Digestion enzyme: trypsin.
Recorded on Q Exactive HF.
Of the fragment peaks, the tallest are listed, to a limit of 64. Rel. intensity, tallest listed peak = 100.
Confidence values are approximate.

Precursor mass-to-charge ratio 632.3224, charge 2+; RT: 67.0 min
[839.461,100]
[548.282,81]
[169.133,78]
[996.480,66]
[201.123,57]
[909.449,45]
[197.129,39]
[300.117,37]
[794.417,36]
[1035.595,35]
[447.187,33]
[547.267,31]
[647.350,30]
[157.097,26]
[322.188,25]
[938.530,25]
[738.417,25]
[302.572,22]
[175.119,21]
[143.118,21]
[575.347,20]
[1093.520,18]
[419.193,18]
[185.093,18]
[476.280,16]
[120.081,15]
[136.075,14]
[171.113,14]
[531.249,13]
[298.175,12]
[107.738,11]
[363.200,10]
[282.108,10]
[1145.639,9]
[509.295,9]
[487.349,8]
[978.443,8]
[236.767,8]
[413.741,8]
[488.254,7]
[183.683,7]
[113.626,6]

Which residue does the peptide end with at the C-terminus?
Arginine, written R.

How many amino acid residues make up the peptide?
Its length is 11 residues.

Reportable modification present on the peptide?
No.

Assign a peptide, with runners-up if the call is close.
VAPSDFVPEFR [0.99]

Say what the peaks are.
120.081 -> immonium F, 143.118 -> a2, 171.113 -> b2, 175.119 -> y1, 282.108 -> internal-PSD-H2O, 300.117 -> internal-PSD, 322.188 -> y2, 447.187 -> internal-PSDF, 531.249 -> y4-NH3, 547.267 -> y9++, 548.282 -> y4, 647.350 -> y5, 794.417 -> y6, 909.449 -> y7, 996.480 -> y8, 1093.520 -> y9
Further peaks fit a co-eluting peptide: DIPVTYVLSTR [z=2] - 363.200 -> y3, 476.280 -> y4, 575.347 -> y5, 738.417 -> y6, 839.461 -> y7, 938.530 -> y8